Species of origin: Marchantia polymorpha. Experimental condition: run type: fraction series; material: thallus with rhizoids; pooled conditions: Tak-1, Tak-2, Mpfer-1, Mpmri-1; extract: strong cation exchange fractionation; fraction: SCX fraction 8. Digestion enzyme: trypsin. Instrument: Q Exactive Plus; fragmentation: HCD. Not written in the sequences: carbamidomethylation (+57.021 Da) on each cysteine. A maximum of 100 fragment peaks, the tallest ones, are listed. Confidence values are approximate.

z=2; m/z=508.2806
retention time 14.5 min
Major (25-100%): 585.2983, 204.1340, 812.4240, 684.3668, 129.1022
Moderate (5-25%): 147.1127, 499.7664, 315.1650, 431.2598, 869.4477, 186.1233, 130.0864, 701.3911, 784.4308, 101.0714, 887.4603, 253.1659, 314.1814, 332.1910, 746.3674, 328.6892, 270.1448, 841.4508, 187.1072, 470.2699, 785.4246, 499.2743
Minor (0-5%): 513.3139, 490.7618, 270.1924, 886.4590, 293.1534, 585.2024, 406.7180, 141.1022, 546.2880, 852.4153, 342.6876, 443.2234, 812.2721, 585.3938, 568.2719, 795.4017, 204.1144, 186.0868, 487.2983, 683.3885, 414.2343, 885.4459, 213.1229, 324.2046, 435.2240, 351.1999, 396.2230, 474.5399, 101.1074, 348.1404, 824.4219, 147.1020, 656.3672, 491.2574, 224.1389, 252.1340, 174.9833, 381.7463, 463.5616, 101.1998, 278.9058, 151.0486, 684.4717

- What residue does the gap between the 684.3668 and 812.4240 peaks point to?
  Here the gap is 128.0572, a match for glutamine (Q) with its residue mass of 128.0586.

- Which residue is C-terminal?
  It is lysine (K).

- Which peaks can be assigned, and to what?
  147.11 y1 +K; 204.13 y2 +G; 332.19 y3 +Q; 431.26 y4 +V; 546.29 y5 +D; 746.37 y7 +AE; 270.19 b2 +LR; 470.27 b4 +AE; 585.30 b5 +D; 293.15 b5^2; 684.37 b6 +V; 342.69 b6^2; 812.42 b7 +Q; 406.72 b7^2; 869.45 b8 +G; 435.22 b8^2; 129.10 y1-H2O; 130.09 y1-NH3; 186.12 y2-H2O; 187.11 y2-NH3; 314.18 y3-H2O; 315.17 y3-NH3; 414.23 y4-NH3; 885.45 y8-NH3; 443.22 y8-NH3^2; 253.17 b2-NH3; 324.20 b3-NH3; 568.27 b5-NH3; 795.40 b7-NH3; 852.42 b8-NH3; 656.37 a6; 784.43 a7; 841.45 a8; 499.27 parent-H2O^2; 499.77 parent-NH3^2; 186.09 int QG; 101.07 immonium Q; 101.11 immonium K

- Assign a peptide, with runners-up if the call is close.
  LRAEDVQGK (0.99)

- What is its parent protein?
  Small ribosomal subunit protein eS1 (AXG93_4666s1090, A0A176W283), residues 86 to 94; it is shared, with other genes numbering 1.